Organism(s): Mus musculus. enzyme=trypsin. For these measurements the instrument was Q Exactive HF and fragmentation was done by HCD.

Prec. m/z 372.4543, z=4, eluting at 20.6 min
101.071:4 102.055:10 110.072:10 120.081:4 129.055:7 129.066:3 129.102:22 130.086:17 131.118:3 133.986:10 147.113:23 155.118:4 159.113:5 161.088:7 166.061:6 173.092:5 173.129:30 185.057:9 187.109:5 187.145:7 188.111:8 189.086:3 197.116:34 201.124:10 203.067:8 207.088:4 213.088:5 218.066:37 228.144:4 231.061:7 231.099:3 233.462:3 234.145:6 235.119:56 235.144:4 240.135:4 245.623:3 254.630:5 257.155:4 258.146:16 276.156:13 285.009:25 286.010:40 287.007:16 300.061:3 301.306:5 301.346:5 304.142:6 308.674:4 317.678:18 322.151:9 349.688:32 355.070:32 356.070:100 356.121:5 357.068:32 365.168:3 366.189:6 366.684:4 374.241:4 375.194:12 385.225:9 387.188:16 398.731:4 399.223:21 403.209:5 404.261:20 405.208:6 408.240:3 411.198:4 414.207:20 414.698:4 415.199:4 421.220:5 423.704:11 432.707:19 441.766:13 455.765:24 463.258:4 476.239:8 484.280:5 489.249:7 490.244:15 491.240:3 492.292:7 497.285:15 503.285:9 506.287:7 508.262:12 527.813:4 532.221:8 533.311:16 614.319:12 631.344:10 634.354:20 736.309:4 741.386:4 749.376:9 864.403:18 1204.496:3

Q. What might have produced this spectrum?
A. ARADQRVLTAEEK (confidence 0.99)

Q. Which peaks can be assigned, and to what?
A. 101.071 imm Q; 102.055 imm E; 129.102 y1-H2O; 130.086 y1-NH3; 147.113 y1; 228.144 b2; 233.462 b6³⁺; 258.146 y2-H2O; 276.156 y2; 349.688 b6²⁺; 387.188 y3-H2O; 399.223 b7²⁺; 414.207 b4; 455.765 b8²⁺; 476.239 y4; 497.285 b9-H2O²⁺; 506.287 b9²⁺

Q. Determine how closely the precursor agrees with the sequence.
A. The m/z calculates to 372.4548, so the error is -1.2 ppm.

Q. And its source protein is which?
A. Secretogranin-1 (Chgb, P16014), residues 641 to 653.